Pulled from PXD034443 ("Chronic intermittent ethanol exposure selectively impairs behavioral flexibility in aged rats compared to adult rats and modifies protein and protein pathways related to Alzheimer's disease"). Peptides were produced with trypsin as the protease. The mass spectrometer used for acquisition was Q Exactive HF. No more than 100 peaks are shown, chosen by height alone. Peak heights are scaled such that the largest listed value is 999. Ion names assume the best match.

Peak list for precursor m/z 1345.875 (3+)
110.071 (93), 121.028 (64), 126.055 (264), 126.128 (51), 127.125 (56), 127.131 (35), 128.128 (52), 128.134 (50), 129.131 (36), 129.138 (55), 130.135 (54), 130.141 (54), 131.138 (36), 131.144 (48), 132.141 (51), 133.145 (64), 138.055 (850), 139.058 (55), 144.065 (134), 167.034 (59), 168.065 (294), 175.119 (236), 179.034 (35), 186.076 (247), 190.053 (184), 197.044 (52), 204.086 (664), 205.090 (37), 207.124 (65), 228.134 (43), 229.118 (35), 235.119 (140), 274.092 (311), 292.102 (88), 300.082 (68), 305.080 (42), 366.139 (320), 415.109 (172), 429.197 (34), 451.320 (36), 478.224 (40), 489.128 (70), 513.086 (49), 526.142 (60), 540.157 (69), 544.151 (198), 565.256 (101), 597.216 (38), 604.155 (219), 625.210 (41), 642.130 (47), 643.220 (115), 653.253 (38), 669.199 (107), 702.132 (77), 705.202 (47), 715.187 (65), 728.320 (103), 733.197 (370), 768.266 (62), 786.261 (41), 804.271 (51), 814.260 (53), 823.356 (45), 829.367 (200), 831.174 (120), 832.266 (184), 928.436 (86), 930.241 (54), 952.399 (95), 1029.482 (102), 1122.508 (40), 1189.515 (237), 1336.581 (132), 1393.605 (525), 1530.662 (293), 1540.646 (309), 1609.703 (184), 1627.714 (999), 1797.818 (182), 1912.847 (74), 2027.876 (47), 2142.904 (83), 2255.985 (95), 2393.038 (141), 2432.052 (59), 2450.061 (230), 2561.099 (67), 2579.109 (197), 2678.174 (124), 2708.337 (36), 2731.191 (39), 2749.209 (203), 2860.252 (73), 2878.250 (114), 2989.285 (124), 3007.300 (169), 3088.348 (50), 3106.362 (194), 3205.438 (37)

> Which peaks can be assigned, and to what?
y1 +R (175.119), y4 +STD (478.224), y5 +S (565.256), y6 +Y (728.320), y7 +T (829.367), y8 +V (928.436), y9 +T (1029.482), y10 +C[Carbamidomethyl] (1189.515), y11 +F (1336.581), y12 +G (1393.605), y13 +H (1530.662), y14 +P (1627.714), y16 +GL (1797.818), y17 +D (1912.847), y18 +D (2027.876), y19 +D (2142.904), y20 +L (2255.985), y21 +H (2393.038), y22 +G (2450.061), y23 +E (2579.109), y24 +V (2678.174), y25 +A (2749.209), y26 +E (2878.250), y27 +E (3007.300), y28 +V (3106.362), y29 +V (3205.438), b1 +[Acetyl]-M[Oxidation] (190.053), b2 +D (305.080), b5 +S[Phospho]DD (702.132), b6 +E (831.174), b7 +V (930.241), y14-H2O (1609.703), y22-H2O (2432.052), y23-H2O (2561.099), y25-H2O (2731.191), y26-H2O (2860.252), y27-H2O (2989.285), y28-H2O (3088.348), b4-H3PO4 (489.128), b5-H3PO4 (604.155), b6-H3PO4 (733.197), b7-H3PO4 (832.266), internal PH-CO (207.124), internal EV (229.118), internal PH (235.119), internal VEEA (429.197), internal DS[Phospho]DD (513.086), H immonium (110.071), reporter ion (126.128), reporter ion (127.125), reporter ion (127.131), reporter ion (128.128), reporter ion (128.134), reporter ion (129.131), reporter ion (129.138), reporter ion (130.135), reporter ion (130.141), reporter ion (131.138), reporter ion (131.144), reporter ion (132.141), reporter ion (133.145)

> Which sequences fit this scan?
[Acetyl]-M[Oxidation]DS[Phospho]DDEVVEEAVEGHLDDDGLPHGFC[Carbamidomethyl]TVTYSSTDR
Estimated confidence: very strong, 99%
Could also be: none